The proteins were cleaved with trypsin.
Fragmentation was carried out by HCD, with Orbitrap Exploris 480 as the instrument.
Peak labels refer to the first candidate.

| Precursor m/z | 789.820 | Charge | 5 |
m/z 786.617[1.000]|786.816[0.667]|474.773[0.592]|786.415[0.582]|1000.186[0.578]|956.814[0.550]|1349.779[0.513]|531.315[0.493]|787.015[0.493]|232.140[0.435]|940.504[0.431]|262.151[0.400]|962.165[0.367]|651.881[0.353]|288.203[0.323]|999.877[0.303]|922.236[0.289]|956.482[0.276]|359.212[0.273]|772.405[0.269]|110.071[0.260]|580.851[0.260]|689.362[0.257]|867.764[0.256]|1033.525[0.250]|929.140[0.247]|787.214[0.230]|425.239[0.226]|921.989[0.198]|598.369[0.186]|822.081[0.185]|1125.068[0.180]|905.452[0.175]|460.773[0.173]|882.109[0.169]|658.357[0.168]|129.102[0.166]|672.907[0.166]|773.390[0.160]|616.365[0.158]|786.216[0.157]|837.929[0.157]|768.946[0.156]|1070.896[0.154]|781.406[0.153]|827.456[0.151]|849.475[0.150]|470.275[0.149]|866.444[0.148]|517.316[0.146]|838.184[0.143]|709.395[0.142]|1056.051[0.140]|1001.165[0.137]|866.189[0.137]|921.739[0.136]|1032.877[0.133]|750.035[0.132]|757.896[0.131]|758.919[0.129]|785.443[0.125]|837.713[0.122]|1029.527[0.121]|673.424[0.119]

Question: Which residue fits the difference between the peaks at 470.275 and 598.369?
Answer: Delta = 128.094; match: lysine (K) (residue mass 128.095).

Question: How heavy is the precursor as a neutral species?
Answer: Multiplying (m/z − 1.00728) by 5 gives a neutral mass of 3944.064 Da.

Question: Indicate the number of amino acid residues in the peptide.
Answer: 34 residues long.

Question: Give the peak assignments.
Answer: y2+ +SR at 262.15, y7+ at 785.44, y11++ at 651.88, y12++ +D at 709.40, y13++ +V at 758.92, y14++ +H at 827.46, y16++ +PE at 940.50, y18++ +CQ at 1056.05, y19+++ +H at 750.04, y21+++ +TD at 822.08, y22+++ +H at 867.76, y23+++ +L at 905.45, y24+++ +A at 929.14, y25+++ +V at 962.17, y27+++ +VL at 1032.88, y28+++ +N at 1070.90, b4+ at 470.28, b5+ +K at 598.37, b7+ +HN at 849.48, b7++ at 425.24, b8++ +V at 474.77, b9++ +L at 531.32, b10++ +V at 580.85, b11++ +A at 616.37, b12++ +L at 672.91, b18++ at 1033.53, b18+++ at 689.36, b6-H2O++ at 359.21, precursor-H2O^5 at 786.22, precursor-NH3^5 at 786.42, imm H at 110.07, precursor-NH3^5 M+1 at 786.62, precursor-NH3^5 M+2 at 786.82, precursor-NH3^5 M+3 at 787.02

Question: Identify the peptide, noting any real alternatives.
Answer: RLAEKHNVLVALHTDHCQPEHVDTFLRPLIAESR
Confidence in the match: near certain, 99%

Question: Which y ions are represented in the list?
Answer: y2, y7, y11, y12, y13, y14, y16, y18, y19, y21, y22, y23, y24, y25, y27 and y28.

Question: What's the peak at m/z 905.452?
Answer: The ion observed at m/z 905.452 is y23+++. It represents the last 23 residues (LHTDHCQPEHVDTFLRPLIAESR), charge 3+.